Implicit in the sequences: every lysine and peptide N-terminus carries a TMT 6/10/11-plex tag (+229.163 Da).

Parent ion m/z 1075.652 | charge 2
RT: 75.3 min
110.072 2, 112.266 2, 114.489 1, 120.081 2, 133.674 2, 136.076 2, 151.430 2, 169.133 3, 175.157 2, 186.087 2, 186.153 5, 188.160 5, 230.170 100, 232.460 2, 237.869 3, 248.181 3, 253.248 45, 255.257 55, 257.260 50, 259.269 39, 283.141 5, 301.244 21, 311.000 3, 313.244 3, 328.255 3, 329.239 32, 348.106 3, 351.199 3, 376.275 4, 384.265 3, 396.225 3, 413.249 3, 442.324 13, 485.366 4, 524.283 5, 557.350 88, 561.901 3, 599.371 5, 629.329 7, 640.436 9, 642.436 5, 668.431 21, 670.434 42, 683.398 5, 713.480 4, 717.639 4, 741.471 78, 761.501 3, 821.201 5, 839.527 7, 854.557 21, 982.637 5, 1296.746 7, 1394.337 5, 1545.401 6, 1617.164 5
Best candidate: VLDLAIPVNKPGQLQS (85%); something else (15%)
Modified residues: only the fixed ones
Share of listed intensity explained: 59%
Backbone bonds with an ion: 7 of 15
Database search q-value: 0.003
Cleavage: one end was not made by the enzyme
Ions assigned: 230.170 (whole tag) | 557.350 (b3) | 741.471 (b5) | 670.434 (b4) | 329.239 (b1) | 668.431 (int(PVNK)) | 301.244 (a1) | 854.557 (b6) | 442.324 (b2) | 1296.746 (y10) | 629.329 (y6) | 642.436 (a4) | 524.283 (int(PGQLQ)) | 283.141 (int(PGQ)) | 713.480 (a5) | 396.225 (int(PGQL)) | 186.087 (int(GQ))

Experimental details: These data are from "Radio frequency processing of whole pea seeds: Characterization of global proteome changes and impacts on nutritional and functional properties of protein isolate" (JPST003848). The sample under study is from Lathyrus oleraceus subsp. oleraceus. Conditions of this sample: material: seed protein isolate. Proteins were proteolysed with trypsin. MS/MS acquired on Q Exactive.